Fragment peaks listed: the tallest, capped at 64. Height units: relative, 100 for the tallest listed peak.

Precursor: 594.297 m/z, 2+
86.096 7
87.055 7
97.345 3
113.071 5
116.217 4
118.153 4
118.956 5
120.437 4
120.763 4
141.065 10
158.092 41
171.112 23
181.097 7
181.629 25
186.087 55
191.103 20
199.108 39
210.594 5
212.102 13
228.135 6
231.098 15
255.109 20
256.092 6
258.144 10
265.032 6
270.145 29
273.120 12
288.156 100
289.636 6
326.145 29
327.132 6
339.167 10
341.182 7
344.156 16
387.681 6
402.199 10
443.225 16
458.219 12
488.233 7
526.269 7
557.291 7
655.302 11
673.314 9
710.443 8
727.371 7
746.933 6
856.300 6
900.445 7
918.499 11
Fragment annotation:
- y2 +TA, 191.103
- y3 +P, 288.156
- y4 +N, 402.199
- b2 +NA, 186.087
- b3 +S, 273.120
- b4 +A, 344.156
- b5 +V, 443.225
- b7 +TE, 673.314
- b9 +LN, 900.445
- y3-H2O, 270.145
- b3-H2O, 255.109
- b3-NH3, 256.092
- b4-H2O, 326.145
- b4-NH3, 327.132
- b7-H2O, 655.302
- a1, 87.055
- a2, 158.092
- int. AV, 171.112
- int. PT-H2O, 181.097
- int. PT, 199.108
- int. NP, 212.102
- int. LN, 228.135
- int. TE, 231.098
- int. SAV, 258.144
- L/I immonium, 86.096
Peptide matches:
  NASAVTELNPTA | 99%
Modified residues: none
Chemical formula: C49H82N14O20
Matched intensity: 75%
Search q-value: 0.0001
Protein match: 1-aminocyclopropane-1-carboxylate oxidase 2 (ACO2, Q41931)
Protein's organism: Arabidopsis thaliana
Measured neutral mass: 1186.579 Da
Cleavage: one end was not made by the enzyme

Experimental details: Material from Arabidopsis thaliana was analysed. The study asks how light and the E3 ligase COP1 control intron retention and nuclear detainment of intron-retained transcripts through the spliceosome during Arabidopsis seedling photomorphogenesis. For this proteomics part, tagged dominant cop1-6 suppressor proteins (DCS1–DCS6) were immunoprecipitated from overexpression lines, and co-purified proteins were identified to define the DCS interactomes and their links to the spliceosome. Experimental condition: genotype: DCS1 overexpression (YFP tag); treatment: immunoprecipitation bait DCS1 (YFP tag). Cleaved with trypsin. Peptides were fragmented with HCD and the spectra were recorded on Orbitrap Fusion.